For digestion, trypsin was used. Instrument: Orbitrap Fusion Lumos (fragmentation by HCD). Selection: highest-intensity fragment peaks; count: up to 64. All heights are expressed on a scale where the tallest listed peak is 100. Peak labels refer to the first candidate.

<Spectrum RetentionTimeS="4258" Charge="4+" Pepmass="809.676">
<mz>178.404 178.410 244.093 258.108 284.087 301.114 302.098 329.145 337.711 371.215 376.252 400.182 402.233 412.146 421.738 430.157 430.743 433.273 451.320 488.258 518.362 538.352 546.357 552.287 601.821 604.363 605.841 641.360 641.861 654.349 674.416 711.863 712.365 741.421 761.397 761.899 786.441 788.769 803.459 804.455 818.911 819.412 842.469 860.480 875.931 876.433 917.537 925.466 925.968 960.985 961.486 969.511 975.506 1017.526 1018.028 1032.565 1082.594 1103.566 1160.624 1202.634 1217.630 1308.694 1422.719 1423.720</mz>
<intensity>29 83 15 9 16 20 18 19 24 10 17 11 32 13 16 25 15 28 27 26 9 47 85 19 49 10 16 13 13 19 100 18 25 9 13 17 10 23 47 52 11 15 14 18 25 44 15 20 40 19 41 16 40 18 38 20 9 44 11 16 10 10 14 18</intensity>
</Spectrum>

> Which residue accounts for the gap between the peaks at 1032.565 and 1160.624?
The observed gap, 128.059, agrees with the residue mass of glutamine (Q), 128.059.

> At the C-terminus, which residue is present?
Lysine (K).

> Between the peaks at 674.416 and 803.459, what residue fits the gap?
Delta = 129.043; match: glutamate (E) (residue mass 129.043).

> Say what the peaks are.
244.093: int(DQ); 258.108: int(QE); 284.087: int(EGD-H2O); 301.114: int(GDQ); 302.098: int(EGD); 329.145: int(VND); 376.252: b1; 400.182: int(GDQV); 430.157: int(QEGD); 433.273: b2; 451.320: y1; 518.362: a3; 538.352: y2; 546.357: b3; 654.349: y8(2+); 674.416: b4; 711.863: y9(2+); 712.365: y9(2+) iso1; 761.397: y10(2+); 761.899: y10(2+) iso1; 786.441: y4-H2O; 803.459: b5; 804.455: y4; 818.911: y11(2+); 819.412: y11(2+) iso1; 842.469: b6-H2O; 860.480: b6; 875.931: y12(2+); 876.433: y12(2+) iso1; 917.537: y5; 925.466: y13(2+); 925.968: y13(2+) iso1; 960.985: y14(2+); 961.486: y14(2+) iso1; 975.506: b7; 1017.526: y15(2+); 1018.028: y15(2+) iso1; 1032.565: y6; 1103.566: b8; 1160.624: y7; 1202.634: b9; 1422.719: y9; 1423.720: y9 iso1

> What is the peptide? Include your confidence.
[+304.2071]-AGLQEGDQVLAVNDVDFQDIEHSK[+304.2071] - 0.99